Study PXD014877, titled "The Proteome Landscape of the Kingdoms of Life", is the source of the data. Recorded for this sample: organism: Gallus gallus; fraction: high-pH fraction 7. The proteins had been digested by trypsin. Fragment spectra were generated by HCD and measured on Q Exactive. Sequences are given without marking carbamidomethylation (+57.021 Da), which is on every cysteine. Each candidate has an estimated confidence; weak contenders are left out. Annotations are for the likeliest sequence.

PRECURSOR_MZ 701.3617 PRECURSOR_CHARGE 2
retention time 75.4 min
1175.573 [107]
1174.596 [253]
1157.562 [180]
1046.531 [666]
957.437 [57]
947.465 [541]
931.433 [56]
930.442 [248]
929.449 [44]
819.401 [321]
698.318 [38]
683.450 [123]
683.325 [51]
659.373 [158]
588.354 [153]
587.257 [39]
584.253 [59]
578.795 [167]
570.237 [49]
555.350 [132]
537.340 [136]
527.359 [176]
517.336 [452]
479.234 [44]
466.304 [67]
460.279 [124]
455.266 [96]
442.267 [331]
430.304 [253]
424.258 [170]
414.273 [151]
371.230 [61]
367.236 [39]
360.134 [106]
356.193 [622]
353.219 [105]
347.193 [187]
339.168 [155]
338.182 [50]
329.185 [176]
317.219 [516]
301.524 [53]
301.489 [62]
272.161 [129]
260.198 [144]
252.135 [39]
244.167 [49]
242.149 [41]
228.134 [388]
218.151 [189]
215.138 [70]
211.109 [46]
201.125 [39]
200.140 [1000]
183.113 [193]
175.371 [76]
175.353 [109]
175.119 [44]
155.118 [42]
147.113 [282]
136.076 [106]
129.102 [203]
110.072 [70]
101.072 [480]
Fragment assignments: a2 at 200.140; y9 at 1046.531; b3 at 356.193; y8 at 947.465; Q immonium at 101.072; b2 at 228.134; y4-H2O at 442.267; y7 at 819.401; y1 at 147.113; y10 at 1174.596; y8-NH3 at 930.442; y1-H2O at 129.102; y2 at 218.151; y3 at 347.193; y10-NH3 at 1157.562; y3-H2O at 329.185; y10-H2O^2 at 578.795; y6 at 659.373; b3-NH3 at 339.168; y4 at 460.279; int QCA at 360.134; b4 at 455.266; b3-H2O at 338.182; b2-NH3 at 211.109; y8-H2O at 929.449; int LQ at 242.149; y2-NH3 at 201.125
Ranking:
1. NLQVQCAQIEAK, 99%
Modified residues: only the fixed ones | Monoisotopic mass: 1400.7082 Da | Precursor mass error: +0.5 ppm | Bond coverage: 9 of 11 | From protein: Nucleosome assembly protein 1 like 1 (NAP1L1, E1BZS2) | Residues: 84-95 | Taxon: Gallus gallus | Residues whose order the peaks leave open: N1-L2, A7-Q8